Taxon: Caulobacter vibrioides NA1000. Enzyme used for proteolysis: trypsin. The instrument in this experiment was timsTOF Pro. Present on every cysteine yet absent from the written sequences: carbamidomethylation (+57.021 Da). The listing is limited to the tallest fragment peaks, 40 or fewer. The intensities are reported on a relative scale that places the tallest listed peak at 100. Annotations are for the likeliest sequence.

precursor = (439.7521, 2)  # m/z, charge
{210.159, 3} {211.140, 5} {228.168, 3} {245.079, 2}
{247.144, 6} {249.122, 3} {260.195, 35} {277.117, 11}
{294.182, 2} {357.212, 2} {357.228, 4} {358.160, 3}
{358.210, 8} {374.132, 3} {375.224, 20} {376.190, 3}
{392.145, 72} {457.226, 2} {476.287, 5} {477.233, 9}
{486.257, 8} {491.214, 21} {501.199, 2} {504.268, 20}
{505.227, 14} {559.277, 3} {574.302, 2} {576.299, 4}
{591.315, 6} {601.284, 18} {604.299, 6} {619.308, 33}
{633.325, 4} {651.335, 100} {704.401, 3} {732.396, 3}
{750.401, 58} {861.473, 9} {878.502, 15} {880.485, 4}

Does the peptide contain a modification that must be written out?
Modifications to report: none.

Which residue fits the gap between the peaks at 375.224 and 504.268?
Measured gap 129.044 versus residue mass 129.043: a match to glutamate (E).

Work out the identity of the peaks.
* 210.16 = b2-H2O
* 228.17 = b2
* 245.08 = ED internal
* 247.14 = VF internal
* 249.12 = FE-CO internal
* 260.20 = y2
* 277.12 = FE internal
* 357.21 = y3-H2O
* 357.23 = b3-H2O
* 358.16 = EDL internal
* 358.21 = b3-NH3
* 374.13 = FED-H2O internal
* 375.22 = y3
* 392.15 = FED internal
* 486.26 = y4-H2O
* 491.21 = VFED internal
* 504.27 = y4
* 505.23 = FEDL internal
* 591.32 = a5
* 619.31 = b5
* 633.33 = y5-H2O
* 651.34 = y5
* 704.40 = a6
* 732.40 = b6
* 750.40 = y6
* 878.50 = parent

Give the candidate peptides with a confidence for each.
KVFEDLK, almost certain

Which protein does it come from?
DUF1476 domain-containing protein (CCNA_02575, A0A0H3CAW0), residues 69 to 75.

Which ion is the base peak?
m/z 651.335, ion y5, the last 5 residues (FEDLK), charge 1+.